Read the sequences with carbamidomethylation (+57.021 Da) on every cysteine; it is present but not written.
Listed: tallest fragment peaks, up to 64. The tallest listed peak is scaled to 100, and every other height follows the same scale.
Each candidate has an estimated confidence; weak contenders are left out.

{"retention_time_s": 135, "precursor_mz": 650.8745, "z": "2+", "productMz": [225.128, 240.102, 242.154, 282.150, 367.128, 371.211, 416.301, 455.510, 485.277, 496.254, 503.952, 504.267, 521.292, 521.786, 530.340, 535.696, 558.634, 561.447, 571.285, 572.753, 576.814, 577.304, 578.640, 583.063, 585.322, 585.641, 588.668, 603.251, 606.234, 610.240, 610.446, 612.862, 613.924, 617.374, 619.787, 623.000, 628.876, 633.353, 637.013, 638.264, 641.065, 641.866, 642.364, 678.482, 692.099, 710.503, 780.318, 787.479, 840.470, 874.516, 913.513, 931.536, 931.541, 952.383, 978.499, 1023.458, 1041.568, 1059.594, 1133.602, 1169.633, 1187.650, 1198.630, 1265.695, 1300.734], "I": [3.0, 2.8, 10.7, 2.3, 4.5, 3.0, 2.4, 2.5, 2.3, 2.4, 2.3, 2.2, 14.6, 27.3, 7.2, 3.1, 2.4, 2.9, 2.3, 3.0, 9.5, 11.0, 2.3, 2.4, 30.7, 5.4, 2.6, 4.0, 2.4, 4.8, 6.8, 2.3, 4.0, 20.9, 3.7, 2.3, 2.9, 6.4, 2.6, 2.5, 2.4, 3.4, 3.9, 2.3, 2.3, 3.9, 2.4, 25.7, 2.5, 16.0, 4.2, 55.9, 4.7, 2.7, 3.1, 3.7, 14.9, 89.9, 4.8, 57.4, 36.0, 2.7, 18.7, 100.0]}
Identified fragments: b2 (242.154), y3 (416.301), b5-H2O (496.254), y10-H2O²⁺ (521.292), y10-NH3²⁺ (521.786), y4 (530.340), b6 (571.285), y11-H2O²⁺ (585.322), y5 (617.374), precursor-H2O²⁺ (641.866), precursor-NH3²⁺ (642.364), y7 (787.479), y8 (874.516), y9 (931.536), y10 (1059.594), y11-H2O (1169.633), y11 (1187.650), precursor (1300.734)
Rank 1: IQQGSGLSNLKR [99%]
Elemental formula: C54H97N19O18 | Mass error: +6.6 ppm | Explained intensity: 73% | Cleavages seen: 9 of 11 | Measured neutral mass: 1299.734 Da

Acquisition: Protein cleavage by trypsin. The peptides were measured on timsTOF Pro.